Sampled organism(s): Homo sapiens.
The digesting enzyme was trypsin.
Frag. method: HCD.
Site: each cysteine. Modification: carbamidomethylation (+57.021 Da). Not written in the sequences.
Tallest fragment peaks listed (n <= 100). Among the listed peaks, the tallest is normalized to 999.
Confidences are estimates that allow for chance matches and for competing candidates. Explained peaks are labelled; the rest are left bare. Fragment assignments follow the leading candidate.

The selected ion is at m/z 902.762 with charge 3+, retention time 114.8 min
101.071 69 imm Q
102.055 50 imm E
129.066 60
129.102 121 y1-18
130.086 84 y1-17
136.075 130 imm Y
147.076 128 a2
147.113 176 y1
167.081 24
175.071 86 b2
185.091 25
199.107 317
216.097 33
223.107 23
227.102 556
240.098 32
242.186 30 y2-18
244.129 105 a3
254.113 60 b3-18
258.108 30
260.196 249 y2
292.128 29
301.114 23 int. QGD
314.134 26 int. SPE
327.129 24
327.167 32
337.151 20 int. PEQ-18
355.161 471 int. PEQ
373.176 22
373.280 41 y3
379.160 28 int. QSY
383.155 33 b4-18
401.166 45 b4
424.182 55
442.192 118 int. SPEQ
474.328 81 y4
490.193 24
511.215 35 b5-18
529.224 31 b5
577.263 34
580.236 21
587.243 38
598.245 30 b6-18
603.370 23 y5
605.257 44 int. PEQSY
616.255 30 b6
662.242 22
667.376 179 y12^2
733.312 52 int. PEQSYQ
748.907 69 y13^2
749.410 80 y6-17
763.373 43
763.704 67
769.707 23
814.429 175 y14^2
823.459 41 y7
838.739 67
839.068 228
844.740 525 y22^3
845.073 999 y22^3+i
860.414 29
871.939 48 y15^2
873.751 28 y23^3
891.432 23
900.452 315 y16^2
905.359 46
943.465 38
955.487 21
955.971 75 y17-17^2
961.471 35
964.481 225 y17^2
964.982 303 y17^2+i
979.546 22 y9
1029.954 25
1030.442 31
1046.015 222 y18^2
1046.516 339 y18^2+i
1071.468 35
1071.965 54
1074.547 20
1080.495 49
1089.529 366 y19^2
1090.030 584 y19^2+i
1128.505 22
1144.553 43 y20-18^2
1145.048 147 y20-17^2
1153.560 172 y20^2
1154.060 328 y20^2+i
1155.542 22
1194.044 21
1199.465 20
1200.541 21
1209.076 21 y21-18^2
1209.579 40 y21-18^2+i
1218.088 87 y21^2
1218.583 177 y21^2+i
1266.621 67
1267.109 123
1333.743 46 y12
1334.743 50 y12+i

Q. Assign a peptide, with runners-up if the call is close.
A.
* SSPEQSYQGDMYPTRGVGYETILK (confident, 99%)